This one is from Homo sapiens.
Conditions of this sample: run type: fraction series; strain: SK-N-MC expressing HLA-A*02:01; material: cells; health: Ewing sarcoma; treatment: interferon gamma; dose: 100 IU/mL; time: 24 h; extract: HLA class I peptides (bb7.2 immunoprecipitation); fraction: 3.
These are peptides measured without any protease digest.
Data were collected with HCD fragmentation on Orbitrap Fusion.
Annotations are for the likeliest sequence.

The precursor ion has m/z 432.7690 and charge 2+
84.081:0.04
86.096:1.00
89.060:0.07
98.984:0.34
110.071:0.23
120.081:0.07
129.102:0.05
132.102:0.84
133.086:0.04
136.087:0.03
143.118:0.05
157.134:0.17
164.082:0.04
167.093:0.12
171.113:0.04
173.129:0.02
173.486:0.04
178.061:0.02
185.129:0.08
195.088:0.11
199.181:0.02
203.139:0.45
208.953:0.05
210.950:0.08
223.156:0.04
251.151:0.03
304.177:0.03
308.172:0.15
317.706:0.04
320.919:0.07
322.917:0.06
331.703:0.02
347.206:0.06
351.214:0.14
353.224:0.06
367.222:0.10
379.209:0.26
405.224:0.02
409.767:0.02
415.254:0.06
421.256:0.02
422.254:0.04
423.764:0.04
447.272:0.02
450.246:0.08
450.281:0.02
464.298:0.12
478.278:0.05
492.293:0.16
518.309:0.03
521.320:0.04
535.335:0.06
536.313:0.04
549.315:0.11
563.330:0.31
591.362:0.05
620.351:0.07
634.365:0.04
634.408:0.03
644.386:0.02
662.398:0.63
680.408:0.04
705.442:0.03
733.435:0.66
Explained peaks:
* 132.10 = y1+ +L
* 203.14 = y2+ +A
* 680.41 = y7+
* 185.13 = b2+ +AL
* 379.21 = b4+ +GH
* 492.29 = b5+ +I
* 563.33 = b6+ +A
* 662.40 = b7+ +V
* 331.70 = b7++
* 733.44 = b8+ +A
* 367.22 = b8++
* 644.39 = b7-H2O+
* 157.13 = a2+
* 351.21 = a4+
* 464.30 = a5+
* 535.34 = a6+
* 634.41 = a7+
* 705.44 = a8+
* 423.76 = prec-H2O++
* 143.12 = internal LG-CO
* 167.09 = internal GH-CO
* 171.11 = internal LG
* 195.09 = internal GH
* 223.16 = internal HI-CO
* 251.15 = internal HI
* 308.17 = internal LGH
* 421.26 = internal LGHI
* 86.10 = immonium L/I
* 110.07 = immonium H
Ranked matches:
#1 ALGHIAVAL [0.80]
#2 AVHAAVLAI [0.15]